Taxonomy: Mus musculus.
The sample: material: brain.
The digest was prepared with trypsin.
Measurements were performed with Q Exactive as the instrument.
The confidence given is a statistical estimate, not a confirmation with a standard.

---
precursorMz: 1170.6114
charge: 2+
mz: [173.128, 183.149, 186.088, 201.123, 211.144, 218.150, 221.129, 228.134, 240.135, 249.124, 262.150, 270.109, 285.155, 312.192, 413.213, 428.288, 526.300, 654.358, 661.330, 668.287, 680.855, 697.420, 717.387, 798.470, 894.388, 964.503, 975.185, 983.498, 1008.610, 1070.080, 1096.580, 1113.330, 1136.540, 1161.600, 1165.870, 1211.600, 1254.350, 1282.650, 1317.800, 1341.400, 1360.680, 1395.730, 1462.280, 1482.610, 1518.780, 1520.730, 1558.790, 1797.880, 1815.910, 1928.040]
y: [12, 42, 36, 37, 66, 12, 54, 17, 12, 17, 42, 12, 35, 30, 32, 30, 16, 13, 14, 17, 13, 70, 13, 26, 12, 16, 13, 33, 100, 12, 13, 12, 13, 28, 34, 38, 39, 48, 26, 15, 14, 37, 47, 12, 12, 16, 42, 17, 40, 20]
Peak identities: y6 at 717.387, y8 at 983.498, y9 at 1096.580, y10 at 1211.600, y11 at 1282.650, y12 at 1395.730, y13 at 1558.790, y16++ at 964.503, b2 at 186.088, b3 at 285.155, b4 at 413.213, b5 at 526.300, b6 at 654.358, y15-NH3 at 1797.880, p-H2O++ at 1161.600
Interpretation: ANVQLQQYLADLHEAEAWIK [fairly confident, 90%]
Calculated mass: 2339.1910 Da
Error: +7.4 ppm
Matched intensity: 30%
Bond coverage: 12 of 19
Protein: Spectrin alpha chain, erythrocytic 1 (Spta1, P08032)
Position in protein: 895-914
Organism: Mus musculus